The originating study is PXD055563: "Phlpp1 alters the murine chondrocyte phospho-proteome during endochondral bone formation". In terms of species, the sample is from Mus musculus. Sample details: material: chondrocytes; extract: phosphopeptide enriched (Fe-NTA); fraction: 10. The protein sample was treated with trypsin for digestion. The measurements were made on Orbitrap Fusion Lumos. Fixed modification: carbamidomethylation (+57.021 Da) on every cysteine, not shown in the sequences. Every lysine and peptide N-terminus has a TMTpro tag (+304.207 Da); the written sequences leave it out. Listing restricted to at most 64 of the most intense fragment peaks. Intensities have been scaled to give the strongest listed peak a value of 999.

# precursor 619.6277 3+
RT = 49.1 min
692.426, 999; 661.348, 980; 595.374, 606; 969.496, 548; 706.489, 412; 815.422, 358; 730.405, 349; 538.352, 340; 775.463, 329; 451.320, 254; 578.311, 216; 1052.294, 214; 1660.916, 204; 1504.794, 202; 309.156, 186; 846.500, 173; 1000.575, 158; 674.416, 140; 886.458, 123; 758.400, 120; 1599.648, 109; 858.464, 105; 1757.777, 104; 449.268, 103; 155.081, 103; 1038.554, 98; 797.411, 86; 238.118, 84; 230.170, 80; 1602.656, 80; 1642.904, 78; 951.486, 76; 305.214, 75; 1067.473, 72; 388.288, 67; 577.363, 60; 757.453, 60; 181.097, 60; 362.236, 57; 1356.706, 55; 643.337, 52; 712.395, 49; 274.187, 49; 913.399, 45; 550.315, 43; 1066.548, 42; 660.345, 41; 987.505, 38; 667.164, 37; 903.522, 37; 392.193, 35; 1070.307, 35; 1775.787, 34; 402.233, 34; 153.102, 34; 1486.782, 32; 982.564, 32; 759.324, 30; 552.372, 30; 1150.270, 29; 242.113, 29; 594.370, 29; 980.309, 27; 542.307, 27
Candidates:
1. GSET(+79.97)PGAT(+79.97)PGSK	very strong, 99%
Modified residues: phosphorylation on T4 and phosphorylation on T8 | Chemical formula: C60[13C]14H125N15[15N]4O31P2 | Calculated monoisotopic mass: 1855.8615 Da | Share of listed intensity explained: 58% | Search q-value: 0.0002 | Protein: Splicing factor 3B subunit 1 (Sf3b1, Q99NB9) | Position in protein: 241-252 | Protein's organism: Mus musculus | Observed mass: 1855.861 Da | Residues whose order the peaks leave open: P5-G6, A7-T8
Peaks accounted for:
692.426	y4
661.348	b4-H3PO4
595.374	y3
815.422	b6-H3PO4
538.352	y2
775.463	y5-H3PO4
451.320	y1
578.311	b3
846.500	y6-H3PO4
1000.575	y8-H3PO4
674.416	y4-H2O
886.458	b7-H3PO4
758.400	b5-H3PO4
449.268	b2
155.081	internal PG
305.214	whole tag
1067.473	b8-H3PO4
577.363	y3-H2O
362.236	b1
913.399	b6
550.315	a3
903.522	y7-H3PO4
759.324	b4
242.113	internal PGS